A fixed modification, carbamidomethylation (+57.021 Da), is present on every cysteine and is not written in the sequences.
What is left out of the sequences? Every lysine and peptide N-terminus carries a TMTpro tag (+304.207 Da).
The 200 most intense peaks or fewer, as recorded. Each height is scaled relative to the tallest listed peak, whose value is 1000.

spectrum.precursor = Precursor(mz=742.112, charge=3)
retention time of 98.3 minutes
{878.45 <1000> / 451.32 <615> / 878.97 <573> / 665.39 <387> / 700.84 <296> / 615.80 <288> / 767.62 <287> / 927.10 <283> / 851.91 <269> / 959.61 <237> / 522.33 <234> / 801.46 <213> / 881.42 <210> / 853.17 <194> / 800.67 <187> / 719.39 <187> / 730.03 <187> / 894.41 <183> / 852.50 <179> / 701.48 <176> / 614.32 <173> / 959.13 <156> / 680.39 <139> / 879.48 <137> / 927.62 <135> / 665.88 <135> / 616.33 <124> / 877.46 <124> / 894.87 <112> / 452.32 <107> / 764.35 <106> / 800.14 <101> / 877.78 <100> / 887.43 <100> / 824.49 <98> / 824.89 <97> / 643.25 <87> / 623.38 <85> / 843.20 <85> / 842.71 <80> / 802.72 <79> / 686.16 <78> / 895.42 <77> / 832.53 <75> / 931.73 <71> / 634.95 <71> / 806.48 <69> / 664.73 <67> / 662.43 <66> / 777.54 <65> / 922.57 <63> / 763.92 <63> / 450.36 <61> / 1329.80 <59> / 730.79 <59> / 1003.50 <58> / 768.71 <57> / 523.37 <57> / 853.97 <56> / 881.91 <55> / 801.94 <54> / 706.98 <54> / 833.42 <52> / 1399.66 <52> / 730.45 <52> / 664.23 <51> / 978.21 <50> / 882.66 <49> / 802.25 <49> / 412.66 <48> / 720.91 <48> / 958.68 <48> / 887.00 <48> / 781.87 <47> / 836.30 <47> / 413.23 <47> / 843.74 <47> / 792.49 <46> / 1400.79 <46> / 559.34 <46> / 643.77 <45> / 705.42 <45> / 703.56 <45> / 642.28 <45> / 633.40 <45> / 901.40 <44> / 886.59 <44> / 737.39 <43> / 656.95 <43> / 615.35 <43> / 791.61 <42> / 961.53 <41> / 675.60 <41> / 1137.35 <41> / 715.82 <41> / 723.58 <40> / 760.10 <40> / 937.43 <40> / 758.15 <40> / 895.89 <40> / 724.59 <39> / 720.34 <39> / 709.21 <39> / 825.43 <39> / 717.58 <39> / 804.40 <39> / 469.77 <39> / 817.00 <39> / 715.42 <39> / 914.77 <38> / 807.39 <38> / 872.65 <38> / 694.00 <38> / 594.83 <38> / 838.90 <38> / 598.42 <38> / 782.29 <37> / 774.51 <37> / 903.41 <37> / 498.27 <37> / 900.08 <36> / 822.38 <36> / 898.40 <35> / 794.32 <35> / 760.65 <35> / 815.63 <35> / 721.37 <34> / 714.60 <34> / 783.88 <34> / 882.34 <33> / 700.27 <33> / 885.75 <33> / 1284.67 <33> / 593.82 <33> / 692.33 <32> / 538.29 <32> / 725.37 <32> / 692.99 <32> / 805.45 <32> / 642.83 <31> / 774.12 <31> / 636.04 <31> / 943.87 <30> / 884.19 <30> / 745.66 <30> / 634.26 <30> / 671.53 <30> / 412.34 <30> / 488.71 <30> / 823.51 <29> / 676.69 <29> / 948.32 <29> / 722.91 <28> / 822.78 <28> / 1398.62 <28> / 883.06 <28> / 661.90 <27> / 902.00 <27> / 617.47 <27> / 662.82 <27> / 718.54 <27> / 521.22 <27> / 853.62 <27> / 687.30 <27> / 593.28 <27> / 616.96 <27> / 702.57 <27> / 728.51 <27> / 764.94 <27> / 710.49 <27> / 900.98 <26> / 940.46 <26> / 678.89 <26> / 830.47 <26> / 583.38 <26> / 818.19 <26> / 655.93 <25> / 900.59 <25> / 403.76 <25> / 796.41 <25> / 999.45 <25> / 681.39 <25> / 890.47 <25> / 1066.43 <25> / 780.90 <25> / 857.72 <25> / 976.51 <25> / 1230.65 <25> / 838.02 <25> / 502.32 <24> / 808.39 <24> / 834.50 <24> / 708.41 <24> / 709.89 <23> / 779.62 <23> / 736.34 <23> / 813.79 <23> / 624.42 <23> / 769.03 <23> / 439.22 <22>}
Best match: NLTSLGLNLVASGGTAK
Posterior probability: 0.99
Share of listed intensity explained: 28%; Bond coverage: 10 of 16; Species: Macaca mulatta; Precursor neutral mass: 2223.314 Da; Residues whose order the peaks leave open: N1-T3, S4-G6, L7-L9
Assignments:
- 451.32: y1
- 452.32: y1 M+1
- 522.33: y2
- 523.37: y2 M+1
- 615.80: b9++
- 623.38: y3
- 624.42: y3 M+1
- 633.40: b3
- 665.39: b10++
- 680.39: y4
- 681.39: y4 M+1
- 700.84: b11++
- 719.39: y5-H2O
- 737.39: y5
- 801.46: b14++
- 824.49: y6
- 843.20: b15-H2O++
- 851.91: b15++
- 877.46: y7-H2O
- 878.97: b16-H2O++
- 887.43: b16++
- 890.47: b6
- 1329.80: b10

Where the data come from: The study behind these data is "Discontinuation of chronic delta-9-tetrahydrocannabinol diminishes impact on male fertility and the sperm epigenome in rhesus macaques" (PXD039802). Sample: Macaca mulatta. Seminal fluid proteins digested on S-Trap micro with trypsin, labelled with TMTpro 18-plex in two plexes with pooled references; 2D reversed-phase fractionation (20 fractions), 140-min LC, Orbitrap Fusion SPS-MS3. Sample conditions: run type: fraction series; material: seminal fluid; mixed conditions: pre-THC, moderate THC, heavy THC and post-discontinuation samples plus pooled reference. Cleaved with trypsin. What were the spectra measured on? Orbitrap Fusion. Fragment masses are of low resolution, good to about 0.5 m/z.